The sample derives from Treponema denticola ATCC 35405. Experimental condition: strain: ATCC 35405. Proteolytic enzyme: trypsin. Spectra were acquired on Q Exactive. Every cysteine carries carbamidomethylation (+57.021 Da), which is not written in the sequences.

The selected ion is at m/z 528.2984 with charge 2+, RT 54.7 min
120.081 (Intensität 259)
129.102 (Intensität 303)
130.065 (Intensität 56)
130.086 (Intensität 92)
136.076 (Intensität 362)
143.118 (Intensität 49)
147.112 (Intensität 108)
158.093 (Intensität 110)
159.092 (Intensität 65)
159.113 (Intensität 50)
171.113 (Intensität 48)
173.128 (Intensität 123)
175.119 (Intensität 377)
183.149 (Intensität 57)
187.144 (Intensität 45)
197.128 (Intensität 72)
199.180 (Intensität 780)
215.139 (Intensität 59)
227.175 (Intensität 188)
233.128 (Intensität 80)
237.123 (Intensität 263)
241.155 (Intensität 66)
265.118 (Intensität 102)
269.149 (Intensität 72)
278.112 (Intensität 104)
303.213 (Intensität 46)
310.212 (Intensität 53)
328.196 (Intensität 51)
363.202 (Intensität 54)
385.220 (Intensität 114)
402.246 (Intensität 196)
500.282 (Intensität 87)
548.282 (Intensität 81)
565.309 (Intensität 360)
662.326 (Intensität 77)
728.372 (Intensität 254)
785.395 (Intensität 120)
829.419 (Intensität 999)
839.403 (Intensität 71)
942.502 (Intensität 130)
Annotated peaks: {"175.12": "y(1)", "402.25": "y(4)", "565.31": "y(5)", "728.37": "y(6)", "829.42": "y(7)", "942.50": "y(8)", "227.18": "b(2)", "158.09": "y(1)-NH3", "328.20": "y(3)-NH3", "385.22": "y(4)-NH3", "548.28": "y(5)-NH3", "310.21": "b(3)-H2O", "199.18": "a(2)", "143.12": "int(GL-CO)", "171.11": "int(GL)", "187.14": "int(IT-CO)", "197.13": "int(IT-H2O)", "215.14": "int(IT)", "237.12": "int(TY-CO)", "265.12": "int(TY)", "278.11": "int(YGG)", "136.08": "imm. Y"}
Putative IDs:
1) IITYYGGLR, probability 0.99
Theoretical neutral mass: 1054.5811 Da | Backbone bonds with an ion: 6 of 8 | Source protein: Sulfatase-modifying factor enzyme-like domain-containing protein (TDE_2714, Q73J62) | Residues: 378-386 | Observed mass: 1054.582 Da | Order not shown by the fragments: G6-L8